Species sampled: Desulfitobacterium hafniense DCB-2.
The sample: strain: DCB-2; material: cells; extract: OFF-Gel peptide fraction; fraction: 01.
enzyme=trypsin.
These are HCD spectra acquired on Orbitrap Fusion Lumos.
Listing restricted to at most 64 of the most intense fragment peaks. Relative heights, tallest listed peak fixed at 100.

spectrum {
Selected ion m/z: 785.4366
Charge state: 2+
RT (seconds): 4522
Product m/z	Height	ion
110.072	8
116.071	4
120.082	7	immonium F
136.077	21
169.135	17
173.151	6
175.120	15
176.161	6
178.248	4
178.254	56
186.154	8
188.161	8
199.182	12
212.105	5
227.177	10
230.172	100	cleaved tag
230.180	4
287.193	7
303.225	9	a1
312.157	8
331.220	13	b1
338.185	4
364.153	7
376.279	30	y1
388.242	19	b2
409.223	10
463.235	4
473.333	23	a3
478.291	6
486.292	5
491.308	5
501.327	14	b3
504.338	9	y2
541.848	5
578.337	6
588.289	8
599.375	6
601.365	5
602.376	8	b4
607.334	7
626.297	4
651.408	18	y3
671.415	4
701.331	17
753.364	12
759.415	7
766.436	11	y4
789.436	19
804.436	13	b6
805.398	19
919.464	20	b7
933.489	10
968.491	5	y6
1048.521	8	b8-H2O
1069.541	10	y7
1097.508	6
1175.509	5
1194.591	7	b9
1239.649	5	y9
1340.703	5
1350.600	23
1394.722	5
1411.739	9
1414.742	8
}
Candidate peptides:
#1 (+229.16)-TGITSDDFQK(+229.16) [0.99]
Elemental formula: C63[13C]8H114N14[15N]2O23; Mass error: +8.6 ppm; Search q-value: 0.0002; Protein match: Protein DltD (Dhaf_0168, B8FZF3); Measured neutral mass: 1568.859 Da; Order not fixed by the main ion series: S5-D6